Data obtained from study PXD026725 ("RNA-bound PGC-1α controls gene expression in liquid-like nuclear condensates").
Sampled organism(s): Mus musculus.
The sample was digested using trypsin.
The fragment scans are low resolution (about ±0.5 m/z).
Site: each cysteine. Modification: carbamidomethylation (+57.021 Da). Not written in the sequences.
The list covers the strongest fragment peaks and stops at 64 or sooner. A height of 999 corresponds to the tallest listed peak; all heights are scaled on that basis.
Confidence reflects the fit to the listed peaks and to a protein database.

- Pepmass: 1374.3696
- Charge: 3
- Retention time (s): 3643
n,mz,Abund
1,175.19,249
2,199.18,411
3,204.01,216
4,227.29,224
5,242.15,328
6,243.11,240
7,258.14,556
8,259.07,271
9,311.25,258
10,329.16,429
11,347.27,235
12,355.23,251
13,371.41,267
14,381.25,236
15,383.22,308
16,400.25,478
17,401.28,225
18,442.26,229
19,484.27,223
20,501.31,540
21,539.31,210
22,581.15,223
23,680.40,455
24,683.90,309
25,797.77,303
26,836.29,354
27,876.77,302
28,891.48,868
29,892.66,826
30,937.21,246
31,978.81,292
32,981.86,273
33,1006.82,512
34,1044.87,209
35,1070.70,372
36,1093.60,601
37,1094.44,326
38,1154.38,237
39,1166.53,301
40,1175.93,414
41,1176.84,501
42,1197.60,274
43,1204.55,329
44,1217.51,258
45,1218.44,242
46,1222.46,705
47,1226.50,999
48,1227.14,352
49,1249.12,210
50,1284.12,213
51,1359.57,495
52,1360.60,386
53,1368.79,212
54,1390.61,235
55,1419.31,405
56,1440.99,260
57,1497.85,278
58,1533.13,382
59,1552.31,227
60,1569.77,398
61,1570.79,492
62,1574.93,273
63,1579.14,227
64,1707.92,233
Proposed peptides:
#1 ILQEAQNLM(ox)ALTNVDTPLKGGLNTPLHESDFSGVTPQR - 0.99
Mods: oxidation on M9; Elemental formula: C178H290N50O60S; Intensity explained: 48%; Bond coverage: 19 of 37; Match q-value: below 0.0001; Neutral mass: 4120.087 Da; Stretches of unproven order: A5-M9, A10-L11, N13-V14, D15-T16, P17-L18, G20-T24, P25-L26, S29-D30, F31-S32, G33-V34, P36-Q37
Ions assigned: y1 = 175.19, a2 = 199.18, b2 = 227.29, y6(2+) = 329.16, b3 = 355.23, y3-NH3 = 383.22, y3 = 400.25, b4 = 484.27, y4 = 501.31, y12(2+) = 680.40, y8 = 891.48, y19(2+) = 1006.82, y20(2+) = 1070.70, y10 = 1093.60, y10+i = 1094.44, y22(2+) = 1175.93, y11 = 1222.46, y23(2+) or b23(2+) = 1226.50, y24(2+) = 1284.12, y12 = 1359.57, y12+i = 1360.60, y26(2+) = 1390.61, y27(2+) = 1440.99, y29(2+) = 1533.13, y14 = 1569.77